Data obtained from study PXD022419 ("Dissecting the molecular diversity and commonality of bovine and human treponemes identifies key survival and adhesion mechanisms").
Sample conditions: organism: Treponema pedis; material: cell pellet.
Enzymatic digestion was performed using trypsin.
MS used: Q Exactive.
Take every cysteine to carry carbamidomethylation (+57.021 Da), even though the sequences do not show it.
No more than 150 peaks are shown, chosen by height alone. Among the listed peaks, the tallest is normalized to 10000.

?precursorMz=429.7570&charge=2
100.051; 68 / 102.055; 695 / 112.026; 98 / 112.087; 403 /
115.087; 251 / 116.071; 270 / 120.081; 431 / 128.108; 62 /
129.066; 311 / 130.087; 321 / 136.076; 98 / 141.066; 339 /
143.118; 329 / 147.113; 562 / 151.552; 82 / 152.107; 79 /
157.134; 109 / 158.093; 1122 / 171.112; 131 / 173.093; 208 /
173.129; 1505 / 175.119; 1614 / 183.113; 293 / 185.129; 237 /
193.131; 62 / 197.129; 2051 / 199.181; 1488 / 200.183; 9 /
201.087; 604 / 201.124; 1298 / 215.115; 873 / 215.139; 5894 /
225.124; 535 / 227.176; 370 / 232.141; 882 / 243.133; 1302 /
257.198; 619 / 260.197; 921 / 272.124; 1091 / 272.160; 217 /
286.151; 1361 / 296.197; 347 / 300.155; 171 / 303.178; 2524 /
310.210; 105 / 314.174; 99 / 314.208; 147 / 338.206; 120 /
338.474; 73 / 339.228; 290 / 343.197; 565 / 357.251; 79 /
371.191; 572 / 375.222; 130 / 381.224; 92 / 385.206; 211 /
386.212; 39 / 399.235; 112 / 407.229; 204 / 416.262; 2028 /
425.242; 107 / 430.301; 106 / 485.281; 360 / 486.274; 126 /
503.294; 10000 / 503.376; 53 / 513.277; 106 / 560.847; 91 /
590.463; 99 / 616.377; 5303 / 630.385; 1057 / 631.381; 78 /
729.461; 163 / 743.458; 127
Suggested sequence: ELISLAGR [0.99]
Modifications: none | Molecular formula: C37H67N11O12 | Bond coverage: 7 of 7 | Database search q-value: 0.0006 | Source protein: Glycogen synthase (glgA, S6A4N1) | Protein positions: 347-354 | Residues the ladder does not order: none
Fragment matches:
ion	m/z
y1	175.119
y2	232.141
y3	303.178
y4	416.262
y5	503.294
y6	616.377
y7	729.461
b2	243.133
y1-NH3	158.093
y2-NH3	215.115
y3-NH3	286.151
y4-NH3	399.235
y5-H2O	485.281
b2-H2O	225.124
b3-H2O	338.206
b4-H2O	425.242
a1	102.055
a2	215.139
AG internal	129.066
LA-CO internal	157.134
IS-CO internal	173.129
IS-H2O internal	183.113
LA internal	185.129
LI-CO internal	199.181
IS internal	201.124
LI internal	227.176
SLA internal	272.160
LIS-H2O internal	296.197
LIS internal	314.208
Imm-R-NH3	112.087
LI-CO internal iso1	200.183